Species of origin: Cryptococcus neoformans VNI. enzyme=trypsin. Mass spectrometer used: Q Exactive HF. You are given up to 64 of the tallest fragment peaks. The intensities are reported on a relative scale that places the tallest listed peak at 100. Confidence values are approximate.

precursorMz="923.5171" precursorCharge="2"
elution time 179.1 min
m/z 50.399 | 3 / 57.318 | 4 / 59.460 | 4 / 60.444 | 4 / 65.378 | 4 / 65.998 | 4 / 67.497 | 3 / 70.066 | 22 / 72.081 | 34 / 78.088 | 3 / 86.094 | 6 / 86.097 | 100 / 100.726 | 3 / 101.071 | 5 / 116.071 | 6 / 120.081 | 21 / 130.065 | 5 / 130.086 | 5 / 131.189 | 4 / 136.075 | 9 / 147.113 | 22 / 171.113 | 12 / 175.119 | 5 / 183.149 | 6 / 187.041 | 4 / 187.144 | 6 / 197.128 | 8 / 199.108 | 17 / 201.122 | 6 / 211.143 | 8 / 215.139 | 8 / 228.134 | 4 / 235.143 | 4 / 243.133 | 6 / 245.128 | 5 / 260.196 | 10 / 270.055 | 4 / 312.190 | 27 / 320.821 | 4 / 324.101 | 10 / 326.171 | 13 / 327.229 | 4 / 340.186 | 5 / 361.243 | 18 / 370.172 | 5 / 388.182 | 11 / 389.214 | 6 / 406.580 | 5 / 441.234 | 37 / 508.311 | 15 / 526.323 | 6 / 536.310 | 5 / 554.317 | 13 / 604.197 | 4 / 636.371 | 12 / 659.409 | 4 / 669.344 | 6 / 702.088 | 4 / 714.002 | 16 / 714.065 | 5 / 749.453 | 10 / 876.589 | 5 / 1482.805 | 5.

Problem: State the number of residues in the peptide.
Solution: Residues: 16.

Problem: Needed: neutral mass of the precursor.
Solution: Multiplying (m/z − 1.00728) by 2 gives a neutral mass of 1845.020 Da.

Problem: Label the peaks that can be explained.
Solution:
y1 +K	147.113
y2 +I	260.196
y3 +T	361.243
y4 +F	508.311
y5 +Q	636.371
y6 +L	749.453
b2 +TP	199.108
b3 +I	312.190
b4 +E	441.234
b5 +L	554.317
b6 +D	669.344
y1-NH3	130.086
b5-H2O	536.310
a2	171.113
a5	526.323
int. PI-CO	183.149
int. TI-CO	187.144
int. TI-H2O	197.128
int. SI	201.122
int. PI	211.143
int. TI	215.139
int. IE	243.133
int. PIE	340.186
immonium P	70.066
immonium L/I	86.097
immonium Q	101.071
immonium F	120.081

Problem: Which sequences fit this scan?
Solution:
1. TPIELDLDSILQFTIK (confidence 0.99)